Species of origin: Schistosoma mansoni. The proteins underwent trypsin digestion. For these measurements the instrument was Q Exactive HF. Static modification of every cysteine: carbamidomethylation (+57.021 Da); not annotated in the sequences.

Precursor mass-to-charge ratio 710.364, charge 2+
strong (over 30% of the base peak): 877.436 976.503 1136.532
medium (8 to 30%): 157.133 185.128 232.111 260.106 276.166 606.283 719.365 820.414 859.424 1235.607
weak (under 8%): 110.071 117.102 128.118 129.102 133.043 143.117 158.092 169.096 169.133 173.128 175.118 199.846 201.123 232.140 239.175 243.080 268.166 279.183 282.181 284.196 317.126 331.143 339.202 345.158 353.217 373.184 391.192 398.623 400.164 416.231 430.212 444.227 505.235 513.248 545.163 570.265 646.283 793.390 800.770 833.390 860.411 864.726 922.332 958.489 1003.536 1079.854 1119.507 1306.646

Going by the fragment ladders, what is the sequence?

The 2+ precursor at m/z 710.364 corresponds to a neutral mass of 1418.713 Da.

Beginning at water plus a proton (19.018), read the y ions from the C-terminus:
y1 175.118: +156.100 = R
y2 276.166: +101.048 = T
y3 391.192: +115.026 = D
y4 505.235: +114.043 = N
y5 606.283: +101.048 = T
y6 719.365: +113.082 = L/I
y7 820.414: +101.049 = T
y8 877.436: +57.022 = G
y9 976.503: +99.067 = V
y10 1136.532: +160.029 = C(+57.02)
y11 1235.607: +99.075 = V
y12 1306.646: +71.039 = A
From the end of the y ladder to the whole peptide (MH+): 113.07 = L/I

b ladder, starting at 1.007 for a proton, read from the N-terminus:
b2 185.128: +184.121 = a mass that would fit A + L/I
b3 284.196: +99.068 = V
b4 444.227: +160.031 = C(+57.02)

The matching sequence is IAVCVGTITNDTR, which has a calculated mass of 1418.719 Da. Caveat: nothing in these steps tells L from I.

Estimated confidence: 0.99
What each peak is: y8+ 877.44; y9+ 976.50; y10+ 1136.53; b2+ 185.13; y2+ 276.17; internal VC 260.11; y7+ 820.41; y11+ 1235.61; y5+ 606.28; y6+ 719.37; internal VC-CO 232.11; y8-H2O+ 859.42; a2+ 157.13; imm(C(cam)) 133.04; b3+ 284.20; b4+ 444.23; y8-NH3+ 860.41; internal AVC 331.14; y1+ 175.12; y4+ 505.24; internal CVG 317.13; y12+ 1306.65; y10-NH3+ 1119.51; y9-H2O+ 958.49; a4+ 416.23; y1-NH3+ 158.09; y8-H2O++ 430.21; y3+ 391.19; y3-H2O+ 373.18